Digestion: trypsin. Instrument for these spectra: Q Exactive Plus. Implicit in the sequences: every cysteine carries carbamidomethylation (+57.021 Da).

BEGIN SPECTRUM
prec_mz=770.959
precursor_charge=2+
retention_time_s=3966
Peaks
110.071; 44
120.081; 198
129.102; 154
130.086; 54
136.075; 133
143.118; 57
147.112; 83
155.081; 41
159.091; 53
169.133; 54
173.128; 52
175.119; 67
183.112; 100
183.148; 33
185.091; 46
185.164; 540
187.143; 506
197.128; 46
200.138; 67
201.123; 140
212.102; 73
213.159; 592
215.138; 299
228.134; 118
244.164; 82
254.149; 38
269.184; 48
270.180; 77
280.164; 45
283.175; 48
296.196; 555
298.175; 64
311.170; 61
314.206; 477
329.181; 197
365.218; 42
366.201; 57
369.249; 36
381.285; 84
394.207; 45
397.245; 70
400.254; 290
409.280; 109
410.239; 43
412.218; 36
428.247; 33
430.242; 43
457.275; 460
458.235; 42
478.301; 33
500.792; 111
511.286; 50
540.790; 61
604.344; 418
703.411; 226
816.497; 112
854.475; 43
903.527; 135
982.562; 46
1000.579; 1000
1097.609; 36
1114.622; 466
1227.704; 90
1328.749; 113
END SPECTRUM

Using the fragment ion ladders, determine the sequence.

The precursor has m/z 770.959 and charge 2+, which gives a neutral mass of 1539.903 Da.

Series: y; read from: C-terminus; start: water plus a proton (19.018):
y1 147.112: +128.094 = K
y ion 400.254: +253.142 = a gap that fits P + R (order open)
y ion 457.275: +57.021 = G
y ion 604.344: +147.069 = F
y ion 703.411: +99.067 = V
y ion 816.497: +113.086 = L/I
y ion 903.527: +87.030 = S
y ion 1000.579: +97.052 = P
y ion 1114.622: +114.043 = N
y ion 1227.704: +113.082 = L/I
y ion 1328.749: +101.045 = T
Difference between MH+ and the last y ion: 212.16 = a gap that fits L/I + V (order open)

The b series goes from the N-terminus, and its starting value is a proton (1.007):
b2 213.159: +212.152 = a gap that fits L/I + V (order open)
b3 314.206: +101.047 = T

Result: <gap 212.152>TLNPSLVFG<gap 253.142>K, incomplete where a mass is shown. I and L are not distinguished.

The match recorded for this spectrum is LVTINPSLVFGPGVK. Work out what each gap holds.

The gap of 212.152 is LV, calculated 212.152.
The gap of 253.142 is PGV, calculated 253.143.
Peptide mass: 1539.902 Da (calculated).

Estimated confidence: secure
Assigned peaks: y1+ +K (147.112); y4+ +PGV (400.254); y5+ +G (457.275); y6+ +F (604.344); y7+ +V (703.411); y8+ +L (816.497); y9+ +S (903.527); y10+ +P (1000.579); y10++ (500.792); y11+ +N (1114.622); y12+ +I (1227.704); y13+ +T (1328.749); b2+ +LV (213.159); b3+ +T (314.206); y1-H2O+ (129.102); y1-NH3+ (130.086); y10-H2O+ (982.562); b3-H2O+ (296.196); b4-H2O+ (409.280); a2+ (185.164); GP internal (155.081); VT-CO internal (173.128); VT-H2O internal (183.112); PS internal (185.091); TI-CO internal (187.143); TI-H2O internal (197.128); IN-CO internal (200.138); VT internal (201.123); NP internal (212.102); TI internal (215.138); IN internal (228.134); PGV internal (254.149); PSL-H2O internal (280.164); PSL internal (298.175); GPGV internal (311.170); TIN internal (329.181); PSLV internal (397.245); INPS internal (412.218); VTIN internal (428.247); imm F (120.081)